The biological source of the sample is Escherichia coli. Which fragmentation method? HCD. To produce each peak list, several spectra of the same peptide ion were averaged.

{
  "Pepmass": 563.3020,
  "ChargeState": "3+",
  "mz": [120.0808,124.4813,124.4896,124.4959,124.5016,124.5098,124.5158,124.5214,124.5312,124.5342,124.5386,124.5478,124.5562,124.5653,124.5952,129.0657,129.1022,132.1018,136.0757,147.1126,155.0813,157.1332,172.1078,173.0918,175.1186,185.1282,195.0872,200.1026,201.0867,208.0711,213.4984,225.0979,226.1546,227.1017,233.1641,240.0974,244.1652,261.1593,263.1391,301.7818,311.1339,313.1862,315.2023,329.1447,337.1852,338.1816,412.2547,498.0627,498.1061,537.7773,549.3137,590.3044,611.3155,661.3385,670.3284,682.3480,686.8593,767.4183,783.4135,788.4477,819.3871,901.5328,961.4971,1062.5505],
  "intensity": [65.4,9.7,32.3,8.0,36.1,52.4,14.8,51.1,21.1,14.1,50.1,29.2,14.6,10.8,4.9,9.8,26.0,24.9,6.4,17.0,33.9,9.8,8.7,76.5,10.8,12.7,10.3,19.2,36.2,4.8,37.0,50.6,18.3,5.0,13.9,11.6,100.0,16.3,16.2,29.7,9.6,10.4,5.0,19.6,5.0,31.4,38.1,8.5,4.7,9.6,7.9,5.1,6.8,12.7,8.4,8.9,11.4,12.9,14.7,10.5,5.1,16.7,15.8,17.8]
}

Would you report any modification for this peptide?
No modification to report.

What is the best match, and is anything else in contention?
AEQALLTGHAFHPAPK
P(correct): 0.99

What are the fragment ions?
y2 244.1652; a2 173.0918; imm(F) 120.0808; y4 412.2547; b2 201.0867; y1-H2O 129.1022; b3 329.1447; y2-H2O 226.1546; y10 1062.5505; y1 147.1126; y9 961.4971; y7 767.4183; internal QAL 313.1862; b3-H2O 311.1339; y5 549.3137; y3 315.2023